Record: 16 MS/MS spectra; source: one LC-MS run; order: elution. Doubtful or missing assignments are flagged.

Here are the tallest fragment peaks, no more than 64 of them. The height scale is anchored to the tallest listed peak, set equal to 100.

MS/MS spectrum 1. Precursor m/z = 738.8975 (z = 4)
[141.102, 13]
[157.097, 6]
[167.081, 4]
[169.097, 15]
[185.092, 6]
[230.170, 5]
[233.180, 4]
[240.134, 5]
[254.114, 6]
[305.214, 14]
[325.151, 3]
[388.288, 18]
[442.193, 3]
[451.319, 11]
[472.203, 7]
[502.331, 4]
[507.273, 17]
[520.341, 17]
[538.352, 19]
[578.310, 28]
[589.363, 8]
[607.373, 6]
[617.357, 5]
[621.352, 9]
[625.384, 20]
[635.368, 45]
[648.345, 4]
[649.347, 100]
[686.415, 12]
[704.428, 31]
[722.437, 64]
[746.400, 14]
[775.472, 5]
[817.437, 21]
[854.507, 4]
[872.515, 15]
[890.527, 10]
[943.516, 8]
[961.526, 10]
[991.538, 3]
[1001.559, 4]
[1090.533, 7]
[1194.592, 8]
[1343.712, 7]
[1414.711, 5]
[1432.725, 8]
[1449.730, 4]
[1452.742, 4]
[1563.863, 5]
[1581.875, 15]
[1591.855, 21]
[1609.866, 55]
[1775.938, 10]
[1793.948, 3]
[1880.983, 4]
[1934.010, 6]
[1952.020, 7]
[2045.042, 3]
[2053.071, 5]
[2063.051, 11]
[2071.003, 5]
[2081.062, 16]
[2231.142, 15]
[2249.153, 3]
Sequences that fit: not identified

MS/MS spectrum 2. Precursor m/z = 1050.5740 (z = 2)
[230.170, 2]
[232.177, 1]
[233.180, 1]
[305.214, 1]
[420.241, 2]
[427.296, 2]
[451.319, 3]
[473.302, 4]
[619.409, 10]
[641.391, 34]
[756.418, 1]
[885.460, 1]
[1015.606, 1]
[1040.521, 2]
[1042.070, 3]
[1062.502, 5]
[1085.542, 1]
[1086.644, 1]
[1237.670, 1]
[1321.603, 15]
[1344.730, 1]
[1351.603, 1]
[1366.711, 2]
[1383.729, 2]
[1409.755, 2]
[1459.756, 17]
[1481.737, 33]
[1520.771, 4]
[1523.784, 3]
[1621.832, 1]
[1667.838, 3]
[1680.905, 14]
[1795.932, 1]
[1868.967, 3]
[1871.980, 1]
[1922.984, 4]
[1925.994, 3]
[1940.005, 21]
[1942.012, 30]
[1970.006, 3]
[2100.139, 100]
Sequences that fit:
1) (+304.21)-DYK(+304.21)AEEDPAK(+304.21) with a sodium ion in place of a proton (+21.982 Da); the site is not settled (prob. 90%)
Organism: Rattus norvegicus
Assignments: 451.32 -> y1 +K(+304.21); 619.41 -> y3 +PA; 756.42 -> y4 +D(+21.98); 885.46 -> y5 +E; 1085.54 -> y7 +AE; 1680.91 -> y9 +YK(+304.21); 420.24 -> b1 +(+304.21)-D; 1015.61 -> b3 +YK(+304.21); 1086.64 -> b4 +A; 1344.73 -> b6 +EE; 1481.74 -> b7 +D(+21.98); 2100.14 -> precursor; 305.21 -> whole tag

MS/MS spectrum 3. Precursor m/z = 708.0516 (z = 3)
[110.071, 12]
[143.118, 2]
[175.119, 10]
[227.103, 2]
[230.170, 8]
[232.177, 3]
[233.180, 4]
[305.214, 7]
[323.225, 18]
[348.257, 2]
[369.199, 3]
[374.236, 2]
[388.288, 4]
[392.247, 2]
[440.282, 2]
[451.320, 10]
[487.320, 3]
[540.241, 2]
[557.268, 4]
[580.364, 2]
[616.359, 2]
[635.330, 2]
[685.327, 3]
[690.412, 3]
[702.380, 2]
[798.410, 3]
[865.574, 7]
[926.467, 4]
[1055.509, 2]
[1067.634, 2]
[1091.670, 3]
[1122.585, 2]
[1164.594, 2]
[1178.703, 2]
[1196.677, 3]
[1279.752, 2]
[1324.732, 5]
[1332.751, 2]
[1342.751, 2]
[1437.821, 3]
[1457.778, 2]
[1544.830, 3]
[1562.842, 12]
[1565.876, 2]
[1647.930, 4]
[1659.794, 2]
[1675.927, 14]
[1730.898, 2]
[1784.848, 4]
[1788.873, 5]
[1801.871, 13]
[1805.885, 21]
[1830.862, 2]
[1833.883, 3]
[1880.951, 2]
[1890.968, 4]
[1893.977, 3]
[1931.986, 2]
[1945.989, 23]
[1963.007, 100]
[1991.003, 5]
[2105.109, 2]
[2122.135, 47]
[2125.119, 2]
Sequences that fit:
1) (+304.21)-SNEK(+304.21)EQLQGLN(-17.03)DR (prob. 35%)
Assignments: 175.12 -> y1 +R; 557.27 -> y5; 685.33 -> y6 +Q; 798.41 -> y7 +L; 926.47 -> y8 +Q; 1055.51 -> y9 +E; 1730.90 -> y12 +NEK(+304.21); 392.25 -> b1 +(+304.21)-S; 635.33 -> b3 +NE; 1067.63 -> b4 +K(+304.21); 1196.68 -> b5 +E; 1324.73 -> b6 +Q; 1437.82 -> b7 +L; 1565.88 -> b8 +Q; 540.24 -> y5-NH3; 702.38 -> precursor-NH3+++; 2122.14 -> precursor; 305.21 -> whole tag

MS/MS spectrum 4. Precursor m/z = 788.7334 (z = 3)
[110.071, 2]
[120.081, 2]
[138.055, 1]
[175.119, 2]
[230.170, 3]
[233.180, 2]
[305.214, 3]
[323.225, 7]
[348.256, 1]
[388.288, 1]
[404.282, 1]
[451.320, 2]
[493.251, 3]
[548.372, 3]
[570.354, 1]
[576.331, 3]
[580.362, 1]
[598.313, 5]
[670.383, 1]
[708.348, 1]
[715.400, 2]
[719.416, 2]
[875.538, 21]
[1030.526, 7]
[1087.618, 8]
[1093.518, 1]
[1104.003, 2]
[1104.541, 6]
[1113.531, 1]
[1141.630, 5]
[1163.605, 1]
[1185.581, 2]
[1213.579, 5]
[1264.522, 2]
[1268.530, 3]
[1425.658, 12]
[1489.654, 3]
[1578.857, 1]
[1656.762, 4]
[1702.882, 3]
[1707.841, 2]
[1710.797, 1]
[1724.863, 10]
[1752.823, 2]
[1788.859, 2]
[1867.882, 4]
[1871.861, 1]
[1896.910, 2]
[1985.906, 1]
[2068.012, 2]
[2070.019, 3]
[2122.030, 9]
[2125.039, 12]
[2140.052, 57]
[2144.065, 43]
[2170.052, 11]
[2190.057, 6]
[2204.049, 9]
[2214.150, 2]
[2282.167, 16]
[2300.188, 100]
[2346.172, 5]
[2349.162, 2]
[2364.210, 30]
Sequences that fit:
1) (+304.21)-VGDAQGM(+15.99)FEPDGGGRPK(+304.21) and a sodium ion in place of a proton (+21.982 Da), position not fixed by the fragments (prob. 40%)
Assignments: 451.32 -> y1 +K(+304.21); 548.37 -> y2 +P; 875.54 -> y6; 1087.62 -> y8 +PD; 404.28 -> b1 +(+304.21)-V; 598.31 -> b3 +GD(+21.98); 1489.65 -> b11; 1702.88 -> y14-CH4SO; 1896.91 -> y16-CH4SO; 1213.58 -> b9-CH4SO; 1425.66 -> b11-CH4SO; 1752.82 -> b15-CH4SO; 120.08 -> imm. F; 305.21 -> whole tag

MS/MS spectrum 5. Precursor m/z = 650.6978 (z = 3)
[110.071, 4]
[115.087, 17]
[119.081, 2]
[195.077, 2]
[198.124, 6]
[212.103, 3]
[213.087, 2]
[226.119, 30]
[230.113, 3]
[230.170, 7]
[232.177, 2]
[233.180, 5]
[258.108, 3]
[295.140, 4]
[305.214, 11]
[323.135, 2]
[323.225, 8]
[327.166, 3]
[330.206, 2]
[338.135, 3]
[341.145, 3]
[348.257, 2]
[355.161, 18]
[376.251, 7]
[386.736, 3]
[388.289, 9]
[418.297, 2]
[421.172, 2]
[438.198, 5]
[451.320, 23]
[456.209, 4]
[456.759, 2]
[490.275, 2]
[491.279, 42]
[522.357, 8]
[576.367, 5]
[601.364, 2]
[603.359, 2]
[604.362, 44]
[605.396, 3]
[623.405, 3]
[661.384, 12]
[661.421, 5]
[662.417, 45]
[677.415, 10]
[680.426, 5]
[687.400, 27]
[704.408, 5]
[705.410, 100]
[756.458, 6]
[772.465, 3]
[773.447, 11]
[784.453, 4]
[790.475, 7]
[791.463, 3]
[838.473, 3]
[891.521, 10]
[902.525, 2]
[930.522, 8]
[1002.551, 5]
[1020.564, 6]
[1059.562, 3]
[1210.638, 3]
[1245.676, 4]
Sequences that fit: none found

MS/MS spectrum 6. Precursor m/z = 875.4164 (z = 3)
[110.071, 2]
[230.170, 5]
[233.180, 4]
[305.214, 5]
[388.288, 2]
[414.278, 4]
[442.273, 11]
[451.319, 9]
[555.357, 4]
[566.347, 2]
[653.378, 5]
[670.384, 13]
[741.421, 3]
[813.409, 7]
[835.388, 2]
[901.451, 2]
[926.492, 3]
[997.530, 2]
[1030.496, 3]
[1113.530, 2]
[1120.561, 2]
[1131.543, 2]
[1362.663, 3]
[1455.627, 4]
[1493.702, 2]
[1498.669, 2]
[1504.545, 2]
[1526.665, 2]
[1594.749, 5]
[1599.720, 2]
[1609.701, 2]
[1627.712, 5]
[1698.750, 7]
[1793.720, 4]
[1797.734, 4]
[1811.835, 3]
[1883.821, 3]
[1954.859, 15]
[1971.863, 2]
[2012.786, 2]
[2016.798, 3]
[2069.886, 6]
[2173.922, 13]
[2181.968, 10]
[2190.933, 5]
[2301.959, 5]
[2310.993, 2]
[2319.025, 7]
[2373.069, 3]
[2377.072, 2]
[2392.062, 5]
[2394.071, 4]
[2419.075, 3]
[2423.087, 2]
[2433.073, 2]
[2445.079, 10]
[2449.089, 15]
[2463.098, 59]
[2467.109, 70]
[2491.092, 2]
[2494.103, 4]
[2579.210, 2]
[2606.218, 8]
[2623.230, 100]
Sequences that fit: unassigned

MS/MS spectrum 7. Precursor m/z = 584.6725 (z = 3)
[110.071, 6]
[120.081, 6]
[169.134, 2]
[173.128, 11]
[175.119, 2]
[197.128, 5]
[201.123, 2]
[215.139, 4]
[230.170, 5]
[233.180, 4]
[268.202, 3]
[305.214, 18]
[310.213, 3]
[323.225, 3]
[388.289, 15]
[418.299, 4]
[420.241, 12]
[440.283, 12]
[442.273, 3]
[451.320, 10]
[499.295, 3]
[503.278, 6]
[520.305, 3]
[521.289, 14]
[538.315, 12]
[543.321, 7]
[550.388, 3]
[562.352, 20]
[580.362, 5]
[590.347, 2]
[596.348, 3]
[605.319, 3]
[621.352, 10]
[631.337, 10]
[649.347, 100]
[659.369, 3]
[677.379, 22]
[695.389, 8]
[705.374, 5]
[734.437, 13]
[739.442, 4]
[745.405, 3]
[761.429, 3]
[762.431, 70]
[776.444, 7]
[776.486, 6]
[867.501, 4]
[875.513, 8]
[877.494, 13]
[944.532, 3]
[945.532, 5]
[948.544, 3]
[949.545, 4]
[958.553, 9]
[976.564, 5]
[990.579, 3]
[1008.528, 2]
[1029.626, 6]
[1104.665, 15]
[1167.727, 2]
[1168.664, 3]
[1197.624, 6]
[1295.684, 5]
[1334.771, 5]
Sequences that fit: unassigned

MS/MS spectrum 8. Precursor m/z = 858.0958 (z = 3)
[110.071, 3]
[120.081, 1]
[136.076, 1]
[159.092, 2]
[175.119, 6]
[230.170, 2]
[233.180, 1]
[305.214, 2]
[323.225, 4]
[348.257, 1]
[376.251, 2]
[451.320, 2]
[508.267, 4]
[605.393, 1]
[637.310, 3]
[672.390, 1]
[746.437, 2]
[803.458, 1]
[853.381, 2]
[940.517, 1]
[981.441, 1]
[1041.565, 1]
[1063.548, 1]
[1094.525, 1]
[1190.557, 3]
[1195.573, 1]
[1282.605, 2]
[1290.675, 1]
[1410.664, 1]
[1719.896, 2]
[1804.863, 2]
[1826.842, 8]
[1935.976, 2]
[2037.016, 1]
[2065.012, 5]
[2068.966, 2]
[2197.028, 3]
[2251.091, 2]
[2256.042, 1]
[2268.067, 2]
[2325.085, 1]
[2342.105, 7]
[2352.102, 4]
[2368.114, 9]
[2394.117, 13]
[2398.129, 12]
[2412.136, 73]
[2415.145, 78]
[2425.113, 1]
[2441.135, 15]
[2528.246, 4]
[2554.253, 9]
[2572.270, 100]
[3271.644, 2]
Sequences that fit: not identified

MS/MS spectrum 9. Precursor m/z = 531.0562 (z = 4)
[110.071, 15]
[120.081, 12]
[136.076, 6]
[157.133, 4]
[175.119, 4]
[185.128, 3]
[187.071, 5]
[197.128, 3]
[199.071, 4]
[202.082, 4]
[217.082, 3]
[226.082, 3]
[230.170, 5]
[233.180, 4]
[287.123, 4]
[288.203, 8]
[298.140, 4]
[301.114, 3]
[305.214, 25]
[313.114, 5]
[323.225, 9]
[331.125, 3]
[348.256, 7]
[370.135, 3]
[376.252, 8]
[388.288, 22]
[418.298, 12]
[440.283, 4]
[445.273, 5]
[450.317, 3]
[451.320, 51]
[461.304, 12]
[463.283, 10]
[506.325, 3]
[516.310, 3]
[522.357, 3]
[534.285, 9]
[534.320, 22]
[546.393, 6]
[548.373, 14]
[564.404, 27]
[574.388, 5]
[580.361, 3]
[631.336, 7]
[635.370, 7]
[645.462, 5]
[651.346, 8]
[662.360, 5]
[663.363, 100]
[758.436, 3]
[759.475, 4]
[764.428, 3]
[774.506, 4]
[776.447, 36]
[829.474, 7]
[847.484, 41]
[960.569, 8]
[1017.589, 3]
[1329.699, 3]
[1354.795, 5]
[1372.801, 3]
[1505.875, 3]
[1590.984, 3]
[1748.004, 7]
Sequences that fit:
1) (+304.21)-ASAELALGE(-18.01)NSEVLK(+304.21) (prob. 30%)
2) (+304.21)-ASAELALGENSE(-18.01)VLK(+304.21) (prob. 25%)
3) (+304.21)-ASAELALGENS(-18.01)EVLK(+304.21) (prob. 20%)
Same sequence; the site is what is uncertain.
Assignments for the leading candidate: 451.32 -> y1 +K(+304.21); 564.40 -> y2 +L; 376.25 -> b1 +(+304.21)-A; 463.28 -> b2 +S; 534.32 -> b3 +A; 663.36 -> b4 +E; 776.45 -> b5 +L; 847.48 -> b6 +A; 960.57 -> b7 +L; 1017.59 -> b8 +G; 1329.70 -> b11 +E(-18.01)NS; 546.39 -> y2-H2O; 645.46 -> y3-H2O; 774.51 -> y4-H2O; 445.27 -> b2-H2O; 516.31 -> b3-H2O; 758.44 -> b5-H2O; 829.47 -> b6-H2O; 348.26 -> a1; 506.33 -> a3; 635.37 -> a4; 157.13 -> int LA-CO; 185.13 -> int LA; 199.07 -> int SE-H2O; 202.08 -> int NS; 217.08 -> int SE; 226.08 -> int E(-18.01)N; 313.11 -> int E(-18.01)NS; 331.13 -> int NSE; 370.14 -> int GE(-18.01)NS; 305.21 -> whole tag

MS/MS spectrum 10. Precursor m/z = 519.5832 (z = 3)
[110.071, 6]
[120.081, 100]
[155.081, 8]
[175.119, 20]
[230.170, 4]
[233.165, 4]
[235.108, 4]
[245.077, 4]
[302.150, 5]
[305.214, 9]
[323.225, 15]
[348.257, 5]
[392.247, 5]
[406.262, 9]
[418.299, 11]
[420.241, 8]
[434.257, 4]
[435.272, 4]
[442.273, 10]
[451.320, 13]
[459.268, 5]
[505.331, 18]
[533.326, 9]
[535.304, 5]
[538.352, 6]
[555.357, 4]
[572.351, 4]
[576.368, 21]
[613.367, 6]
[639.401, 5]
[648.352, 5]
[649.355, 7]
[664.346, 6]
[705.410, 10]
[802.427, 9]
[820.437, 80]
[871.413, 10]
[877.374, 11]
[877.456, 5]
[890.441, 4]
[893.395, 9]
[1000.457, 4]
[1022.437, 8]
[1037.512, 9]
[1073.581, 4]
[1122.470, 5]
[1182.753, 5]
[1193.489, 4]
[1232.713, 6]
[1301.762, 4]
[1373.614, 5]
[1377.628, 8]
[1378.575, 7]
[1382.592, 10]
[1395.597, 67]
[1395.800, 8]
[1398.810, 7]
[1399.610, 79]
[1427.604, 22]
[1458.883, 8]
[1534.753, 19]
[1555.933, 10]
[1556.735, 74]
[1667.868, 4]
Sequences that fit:
1) (+304.21)-TEEFC(+57.02)EIFR with a sodium ion in place of a proton (+21.982 Da); the site is not settled (prob. 45%)
Assignments: 175.12 -> y1 +R; 435.27 -> y3 +IF; 893.40 -> y6 +FC(+57.02)E(+21.98); 1022.44 -> y7 +E; 406.26 -> b1 +(+304.21)-T; 535.30 -> b2 +E; 664.35 -> b3 +E; 1122.47 -> b6 +FC(+57.02)E(+21.98); 1556.74 -> precursor; 120.08 -> imm. F; 305.21 -> whole tag

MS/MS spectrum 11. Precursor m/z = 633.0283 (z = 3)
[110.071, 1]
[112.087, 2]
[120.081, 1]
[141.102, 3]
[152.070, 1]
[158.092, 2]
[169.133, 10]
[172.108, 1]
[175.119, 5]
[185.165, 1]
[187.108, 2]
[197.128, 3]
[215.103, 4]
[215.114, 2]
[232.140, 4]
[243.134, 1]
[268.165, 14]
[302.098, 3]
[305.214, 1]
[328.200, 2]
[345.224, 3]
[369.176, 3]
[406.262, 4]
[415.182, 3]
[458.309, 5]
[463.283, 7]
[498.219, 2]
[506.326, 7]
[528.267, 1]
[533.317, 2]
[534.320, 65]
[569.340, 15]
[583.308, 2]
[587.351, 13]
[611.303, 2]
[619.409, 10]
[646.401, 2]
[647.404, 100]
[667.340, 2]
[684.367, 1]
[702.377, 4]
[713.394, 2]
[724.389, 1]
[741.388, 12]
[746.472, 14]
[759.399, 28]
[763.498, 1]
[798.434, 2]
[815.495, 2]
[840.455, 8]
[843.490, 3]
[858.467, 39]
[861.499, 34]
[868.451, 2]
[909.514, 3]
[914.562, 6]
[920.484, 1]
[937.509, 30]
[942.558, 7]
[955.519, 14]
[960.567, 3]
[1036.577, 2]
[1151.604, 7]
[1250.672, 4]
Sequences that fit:
1) (+304.21)-TGAIVDVPVGD(-18.01)ELLGR (prob. 65%)
2) (+304.21)-TGAIVDVPVGDE(-18.01)LLGR (prob. 10%)
Same sequence; the site is what is uncertain.
Assignments for the leading candidate: 175.12 -> y1 +R; 232.14 -> y2 +G; 345.22 -> y3 +L; 458.31 -> y4 +L; 587.35 -> y5 +E; 684.37 -> y6 +D(-18.01); 741.39 -> y7 +G; 840.46 -> y8 +V; 937.51 -> y9 +P; 1036.58 -> y10 +V; 1151.60 -> y11 +D; 1250.67 -> y12 +V; 406.26 -> b1 +(+304.21)-T; 463.28 -> b2 +G; 534.32 -> b3 +A; 647.40 -> b4 +I; 746.47 -> b5 +V; 861.50 -> b6 +D; 960.57 -> b7 +V; 158.09 -> y1-NH3; 215.11 -> y2-NH3; 328.20 -> y3-NH3; 569.34 -> y5-H2O; 667.34 -> y6-NH3; 920.48 -> y9-NH3; 843.49 -> b6-H2O; 942.56 -> b7-H2O; 506.33 -> a3; 619.41 -> a4; 169.13 -> int VP-CO; 187.11 -> int VD-CO; 197.13 -> int VP; 215.10 -> int VD; 243.13 -> int EL; 112.09 -> imm. R-NH3; 305.21 -> whole tag

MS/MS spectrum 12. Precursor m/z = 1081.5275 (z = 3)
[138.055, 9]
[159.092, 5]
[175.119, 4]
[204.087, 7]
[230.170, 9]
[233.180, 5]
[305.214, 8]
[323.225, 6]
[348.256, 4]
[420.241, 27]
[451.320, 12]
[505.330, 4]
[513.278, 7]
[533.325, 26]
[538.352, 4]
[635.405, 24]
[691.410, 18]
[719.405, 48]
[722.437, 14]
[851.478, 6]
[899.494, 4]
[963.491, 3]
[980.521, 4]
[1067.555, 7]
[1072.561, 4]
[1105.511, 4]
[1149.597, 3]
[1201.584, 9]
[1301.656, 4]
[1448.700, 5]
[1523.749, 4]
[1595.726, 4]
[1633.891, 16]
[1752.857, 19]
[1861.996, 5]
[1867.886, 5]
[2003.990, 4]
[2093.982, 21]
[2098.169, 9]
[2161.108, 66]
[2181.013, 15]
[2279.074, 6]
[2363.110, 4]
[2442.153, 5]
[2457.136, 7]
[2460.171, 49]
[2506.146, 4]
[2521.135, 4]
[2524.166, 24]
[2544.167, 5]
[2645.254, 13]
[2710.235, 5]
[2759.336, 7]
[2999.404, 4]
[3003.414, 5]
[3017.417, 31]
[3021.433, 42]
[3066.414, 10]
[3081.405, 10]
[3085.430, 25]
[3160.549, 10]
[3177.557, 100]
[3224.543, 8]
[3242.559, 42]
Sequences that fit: no peptide assigned

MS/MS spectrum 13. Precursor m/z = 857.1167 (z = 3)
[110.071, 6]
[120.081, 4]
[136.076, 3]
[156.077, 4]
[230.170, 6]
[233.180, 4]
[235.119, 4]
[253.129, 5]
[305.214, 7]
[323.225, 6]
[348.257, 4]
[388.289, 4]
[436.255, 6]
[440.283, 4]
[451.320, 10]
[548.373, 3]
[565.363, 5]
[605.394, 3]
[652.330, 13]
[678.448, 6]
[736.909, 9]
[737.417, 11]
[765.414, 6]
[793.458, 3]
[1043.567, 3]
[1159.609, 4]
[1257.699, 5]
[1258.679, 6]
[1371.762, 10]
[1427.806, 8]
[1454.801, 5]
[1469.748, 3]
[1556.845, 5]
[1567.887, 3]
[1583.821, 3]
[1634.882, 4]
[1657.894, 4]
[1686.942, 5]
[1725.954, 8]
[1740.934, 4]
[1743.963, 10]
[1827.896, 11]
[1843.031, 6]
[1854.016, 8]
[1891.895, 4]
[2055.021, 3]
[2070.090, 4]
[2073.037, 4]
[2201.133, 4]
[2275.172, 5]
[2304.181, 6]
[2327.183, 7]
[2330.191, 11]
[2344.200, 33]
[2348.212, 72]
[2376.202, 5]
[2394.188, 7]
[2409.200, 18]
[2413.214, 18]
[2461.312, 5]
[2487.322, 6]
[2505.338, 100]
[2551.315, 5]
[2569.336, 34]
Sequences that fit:
1) (+304.21)-MTDIM(+15.99)TEGITIVEDINK(+304.21) + a sodium ion in place of a proton (+21.982 Da) (site open) (prob. 40%)
Assignments: 451.32 -> y1 +K(+304.21); 565.36 -> y2 +N; 678.45 -> y3 +I; 1043.57 -> y6 +VE(+21.98)D; 1257.70 -> y8 +TI; 1427.81 -> y10 +GI; 1556.85 -> y11 +E; 1657.89 -> y12 +T; 436.26 -> b1 +(+304.21)-M; 652.33 -> b3 +TD; 765.41 -> b4 +I; 1891.90 -> b14; 1740.93 -> y13-CH4SO; 1854.02 -> y14-CH4SO; 2070.09 -> y16-CH4SO; 1827.90 -> b14-CH4SO; 2055.02 -> b16-CH4SO; 737.42 -> a4; 2569.34 -> precursor; 305.21 -> whole tag

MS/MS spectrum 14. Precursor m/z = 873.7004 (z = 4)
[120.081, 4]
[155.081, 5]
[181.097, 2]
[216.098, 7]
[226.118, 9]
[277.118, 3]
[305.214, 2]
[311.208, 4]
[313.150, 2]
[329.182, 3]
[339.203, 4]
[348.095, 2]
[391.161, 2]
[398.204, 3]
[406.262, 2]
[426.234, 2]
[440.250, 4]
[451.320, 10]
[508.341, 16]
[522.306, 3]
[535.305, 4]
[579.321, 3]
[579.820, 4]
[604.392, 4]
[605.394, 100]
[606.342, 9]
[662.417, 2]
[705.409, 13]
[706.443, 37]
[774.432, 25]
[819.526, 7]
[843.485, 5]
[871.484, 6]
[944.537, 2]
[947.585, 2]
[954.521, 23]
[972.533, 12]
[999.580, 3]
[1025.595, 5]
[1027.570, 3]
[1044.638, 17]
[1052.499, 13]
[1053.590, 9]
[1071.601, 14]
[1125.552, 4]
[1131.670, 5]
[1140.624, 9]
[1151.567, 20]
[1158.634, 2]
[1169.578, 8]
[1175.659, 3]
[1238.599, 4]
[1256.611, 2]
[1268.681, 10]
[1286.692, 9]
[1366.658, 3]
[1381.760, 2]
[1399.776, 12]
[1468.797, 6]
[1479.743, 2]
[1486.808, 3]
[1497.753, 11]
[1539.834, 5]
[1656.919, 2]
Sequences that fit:
1) (+304.21)-TEAVS(+79.97)PTVSQLSAVFENSESPGAITPGK(+304.21) (prob. 99%)
Organism: Rattus norvegicus
Assignments: 451.32 -> y1 +K(+304.21); 508.34 -> y2 +G; 605.39 -> y3 +P; 706.44 -> y4 +T; 819.53 -> y5 +I; 947.59 -> y7 +GA; 1044.64 -> y8 +P; 1131.67 -> y9 +S; 406.26 -> b1 +(+304.21)-T; 535.31 -> b2 +E; 606.34 -> b3 +A; 705.41 -> b4 +V; 1169.58 -> b8; 1256.61 -> b9 +S; 1497.75 -> b11 +QL; 774.43 -> b5-H3PO4; 871.48 -> b6-H3PO4; 972.53 -> b7-H3PO4; 1052.50 -> b7-H2O; 1071.60 -> b8-H3PO4; 1151.57 -> b8-H2O; 1158.63 -> b9-H3PO4; 1238.60 -> b9-H2O; 1286.69 -> b10-H3PO4; 1366.66 -> b10-H2O; 1399.78 -> b11-H3PO4; 1479.74 -> b11-H2O; 1486.81 -> b12-H3PO4; 1656.92 -> b14-H3PO4; 155.08 -> int PG; 216.10 -> int SQ; 226.12 -> int PGA; 277.12 -> int FE; 313.15 -> int SPGA; 329.18 -> int SQL; 339.20 -> int PGAI; 391.16 -> int FEN; 440.25 -> int PGAIT; 120.08 -> imm. F; 305.21 -> whole tag

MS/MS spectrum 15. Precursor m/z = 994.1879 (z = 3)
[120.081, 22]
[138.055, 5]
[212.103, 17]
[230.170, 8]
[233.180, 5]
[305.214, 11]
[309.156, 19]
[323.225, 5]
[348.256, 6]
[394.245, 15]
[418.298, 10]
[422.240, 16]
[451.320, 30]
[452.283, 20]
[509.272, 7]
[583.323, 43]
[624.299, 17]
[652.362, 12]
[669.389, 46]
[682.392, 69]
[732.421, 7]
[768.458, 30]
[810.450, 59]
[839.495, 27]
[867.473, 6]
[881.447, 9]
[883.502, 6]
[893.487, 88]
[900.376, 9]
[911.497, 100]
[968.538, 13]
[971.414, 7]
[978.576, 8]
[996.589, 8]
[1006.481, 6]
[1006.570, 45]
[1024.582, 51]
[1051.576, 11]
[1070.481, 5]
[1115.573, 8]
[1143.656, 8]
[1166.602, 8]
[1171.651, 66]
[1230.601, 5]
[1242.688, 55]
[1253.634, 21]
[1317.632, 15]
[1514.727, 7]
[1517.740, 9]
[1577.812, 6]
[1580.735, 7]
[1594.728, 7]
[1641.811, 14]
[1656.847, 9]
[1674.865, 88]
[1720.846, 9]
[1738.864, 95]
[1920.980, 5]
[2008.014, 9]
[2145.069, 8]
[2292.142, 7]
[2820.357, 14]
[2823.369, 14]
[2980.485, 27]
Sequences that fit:
1) (+304.21)-FMVQTIFAPPNISDM(+15.99)EAVW(+31.99)K(+304.21) (prob. 90%)
Organism: Rattus norvegicus
Assignments: 451.32 -> y1 +K(+304.21); 669.39 -> y2 +W(+31.99); 768.46 -> y3 +V; 839.50 -> y4 +A; 968.54 -> y5 +E; 1115.57 -> y6 +M(+15.99); 1230.60 -> y7 +D; 1317.63 -> y8 +S; 1641.81 -> y11 +PNI; 1738.86 -> y12 +P; 452.28 -> b1 +(+304.21)-F; 583.32 -> b2 +M; 682.39 -> b3 +V; 810.45 -> b4 +Q; 911.50 -> b5 +T; 1024.58 -> b6 +I; 1171.65 -> b7 +F; 1242.69 -> b8 +A; 652.36 -> y2-NH3; 1051.58 -> y6-CH4SO; 1166.60 -> y7-CH4SO; 1253.63 -> y8-CH4SO; 1577.81 -> y11-CH4SO; 1674.87 -> y12-CH4SO; 1720.85 -> y12-H2O; 893.49 -> b5-H2O; 1006.57 -> b6-H2O; 883.50 -> a5; 996.59 -> a6; 1143.66 -> a7; 212.10 -> int PN; 309.16 -> int PPN; 422.24 -> int PPNI; 509.27 -> int PPNIS; 624.30 -> int PPNISD; 120.08 -> imm. F; 305.21 -> whole tag

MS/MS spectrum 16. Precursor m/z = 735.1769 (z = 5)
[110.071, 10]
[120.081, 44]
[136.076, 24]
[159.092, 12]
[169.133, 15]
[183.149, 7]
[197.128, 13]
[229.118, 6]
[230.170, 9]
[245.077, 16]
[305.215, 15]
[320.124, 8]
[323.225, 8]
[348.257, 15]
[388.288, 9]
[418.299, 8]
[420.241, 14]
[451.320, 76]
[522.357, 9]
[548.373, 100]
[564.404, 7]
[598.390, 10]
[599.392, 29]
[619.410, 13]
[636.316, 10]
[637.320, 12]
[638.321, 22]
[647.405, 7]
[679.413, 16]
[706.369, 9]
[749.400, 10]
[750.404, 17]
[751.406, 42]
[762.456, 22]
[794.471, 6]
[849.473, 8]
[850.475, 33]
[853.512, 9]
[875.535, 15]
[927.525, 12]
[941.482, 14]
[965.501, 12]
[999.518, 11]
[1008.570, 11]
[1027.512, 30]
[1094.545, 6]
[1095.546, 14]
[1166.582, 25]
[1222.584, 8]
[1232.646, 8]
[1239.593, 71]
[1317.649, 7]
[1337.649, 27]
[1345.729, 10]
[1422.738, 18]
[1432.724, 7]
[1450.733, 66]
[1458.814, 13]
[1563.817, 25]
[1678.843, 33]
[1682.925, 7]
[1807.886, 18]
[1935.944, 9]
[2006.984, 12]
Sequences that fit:
1) (+304.21)-N(+0.98)GATGPHSPDPLLDEQAFGDLMDLPVMPK(+304.21) (prob. 90%)
Organism: Rattus norvegicus
Assignments: 451.32 -> y1 +K(+304.21); 548.37 -> y2 +P; 679.41 -> y3 +M; 875.54 -> y5 +PV; 420.24 -> b1 +(+304.21)-N(+0.98); 706.37 -> b5; 1027.51 -> b8 +PHS; 1239.59 -> b10 +PD; 751.41 -> y11-H2O++; 999.52 -> a8; 320.12 -> int FGD; 110.07 -> imm. H; 120.08 -> imm. F; 305.22 -> whole tag

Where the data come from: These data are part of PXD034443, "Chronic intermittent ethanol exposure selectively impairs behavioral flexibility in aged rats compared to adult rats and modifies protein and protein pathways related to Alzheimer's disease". organism=Rattus norvegicus. Conditions of this sample: material: hippocampus; time: aged (70 weeks old at start); tmt mix: ethanol gavage and water gavage rats; fraction: 20. Digested with trypsin. The instrument in this experiment was Q Exactive HF.